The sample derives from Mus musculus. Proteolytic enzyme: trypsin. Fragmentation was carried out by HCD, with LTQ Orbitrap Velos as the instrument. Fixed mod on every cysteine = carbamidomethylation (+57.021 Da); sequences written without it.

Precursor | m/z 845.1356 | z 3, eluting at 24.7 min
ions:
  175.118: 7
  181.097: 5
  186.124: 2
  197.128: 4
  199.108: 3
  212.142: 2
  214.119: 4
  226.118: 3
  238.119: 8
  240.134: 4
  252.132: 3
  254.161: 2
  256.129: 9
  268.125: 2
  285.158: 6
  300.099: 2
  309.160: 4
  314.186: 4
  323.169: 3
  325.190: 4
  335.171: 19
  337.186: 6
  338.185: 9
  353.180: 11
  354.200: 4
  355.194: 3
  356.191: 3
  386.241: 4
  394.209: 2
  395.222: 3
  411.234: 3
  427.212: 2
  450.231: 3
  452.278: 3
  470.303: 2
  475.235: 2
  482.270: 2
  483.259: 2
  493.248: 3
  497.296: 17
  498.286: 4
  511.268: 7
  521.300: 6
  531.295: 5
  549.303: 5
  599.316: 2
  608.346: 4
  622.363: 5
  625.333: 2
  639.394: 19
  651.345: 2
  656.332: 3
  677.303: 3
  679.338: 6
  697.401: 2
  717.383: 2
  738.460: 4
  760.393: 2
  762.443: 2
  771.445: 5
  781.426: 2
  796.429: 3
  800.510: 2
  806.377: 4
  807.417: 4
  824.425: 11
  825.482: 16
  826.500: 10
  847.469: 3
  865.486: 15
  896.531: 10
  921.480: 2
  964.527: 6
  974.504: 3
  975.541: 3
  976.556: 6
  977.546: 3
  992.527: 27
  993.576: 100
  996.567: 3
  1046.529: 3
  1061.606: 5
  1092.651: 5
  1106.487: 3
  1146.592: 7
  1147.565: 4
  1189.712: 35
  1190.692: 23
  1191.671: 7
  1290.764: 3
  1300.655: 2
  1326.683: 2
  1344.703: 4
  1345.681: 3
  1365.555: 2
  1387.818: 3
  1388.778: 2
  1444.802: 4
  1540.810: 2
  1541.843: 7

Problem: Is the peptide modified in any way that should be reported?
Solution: None to report.

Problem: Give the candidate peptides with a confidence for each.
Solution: GKGAPSTGPAPAPGPTPVPASVPRPAAK 99%

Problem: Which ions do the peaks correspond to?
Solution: 993.576 (y10+) | 1189.712 (y12+) | 992.527 (b12+) | 639.394 (y6+) | 497.296 (y10++) | 824.425 (b10+) | 353.180 (PGPT internal) | 896.531 (y9+) | 256.129 (APS internal) | 238.119 (APS-H2O internal) | 1146.592 (b14+) | 964.527 (a12+) | 337.186 (PAPA internal) | 976.556 (y10-NH3+) | 549.303 (PGPTPV internal) | 622.363 (y6-NH3+) | 771.445 (y16++) | 181.097 (PT-H2O internal) | 1092.651 (y11+) | 1344.703 (b16+) | 386.241 (y4+) | 197.128 (PV internal) | 738.460 (y7+) | 314.186 (b4+) | 240.134 (APA internal) | 252.132 (PGP internal) | 1387.818 (y14+) | 199.108 (PT internal) | 974.504 (b12-H2O+) | 796.429 (a10+) | 226.118 (b3-NH3+) | 1290.764 (y13+) | 411.234 (b5+) | 656.332 (b8+) | 323.169 (GPAP internal) | 186.124 (b2+) | 254.161 (PR internal) | 599.316 (b7+) | 921.480 (b11+) | 1326.683 (b16-H2O+) | 762.443 (y16-H2O++) | 1540.810 (b18+) | 394.209 (b5-NH3+)

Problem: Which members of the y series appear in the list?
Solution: y4, y6, y7, y9, y10, y11, y12, y13, y14 and y16.

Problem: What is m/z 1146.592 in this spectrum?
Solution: The ion observed at m/z 1146.592 is b14+. It represents the first 14 residues (GKGAPSTGPAPAPG), charge 1+.

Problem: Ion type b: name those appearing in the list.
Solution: b2, b4, b5, b7, b8, b10, b11, b12, b14, b16 and b18.

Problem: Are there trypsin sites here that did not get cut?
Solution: Cleavage was missed after K2, for a total of 1.